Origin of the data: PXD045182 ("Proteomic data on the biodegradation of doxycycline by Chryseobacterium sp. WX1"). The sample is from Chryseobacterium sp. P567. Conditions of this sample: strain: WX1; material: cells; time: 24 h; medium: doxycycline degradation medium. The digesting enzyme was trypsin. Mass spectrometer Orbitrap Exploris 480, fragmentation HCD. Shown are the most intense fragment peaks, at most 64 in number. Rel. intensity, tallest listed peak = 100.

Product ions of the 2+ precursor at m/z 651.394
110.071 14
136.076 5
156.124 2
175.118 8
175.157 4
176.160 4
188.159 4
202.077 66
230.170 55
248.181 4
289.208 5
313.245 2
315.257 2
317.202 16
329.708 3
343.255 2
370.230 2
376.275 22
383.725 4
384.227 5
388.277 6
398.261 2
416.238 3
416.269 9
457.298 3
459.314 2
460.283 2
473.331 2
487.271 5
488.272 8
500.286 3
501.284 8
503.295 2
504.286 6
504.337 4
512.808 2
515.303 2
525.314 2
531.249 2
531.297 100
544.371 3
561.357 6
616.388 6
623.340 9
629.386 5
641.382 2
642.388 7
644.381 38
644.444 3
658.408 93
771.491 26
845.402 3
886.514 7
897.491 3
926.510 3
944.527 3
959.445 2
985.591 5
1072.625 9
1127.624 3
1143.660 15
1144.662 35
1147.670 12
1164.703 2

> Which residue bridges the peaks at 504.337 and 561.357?
The two peaks differ by 57.020; this matches glycine (G), residue mass 57.021.

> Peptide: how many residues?
8 amino acid residues.

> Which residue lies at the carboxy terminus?
The residue is lysine (K).

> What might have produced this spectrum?
1. [TMT6plex]-SVDIPGQK[TMT6plex] [99%]

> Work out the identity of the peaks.
b3+ = 531.297; y4+ = 658.408; intact tag = 230.170; b4+ = 644.381; y5+ = 771.491; y1+ = 376.275; b1+ = 317.202; b2+ = 416.269; parent-H2O++ = 642.388; y6+ = 886.514; y3+ = 561.357; a4+ = 616.388; a2+ = 388.277; y7+ = 985.591; a1+ = 289.208; y2+ = 504.337; y4++ = 329.708; b7+ = 926.510; y4-NH3+ = 641.382; b2-H2O+ = 398.261; a3+ = 503.295

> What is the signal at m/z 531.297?
The signal at m/z 531.297 is annotated b3+: the first 3 residues (SVD), charge 1+.

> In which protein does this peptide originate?
Outer membrane protein assembly factor BamA (bamA, A0AAD1DVB8, Chryseobacterium indologenes), residues 71 to 78; it is shared, with other genes numbering 2.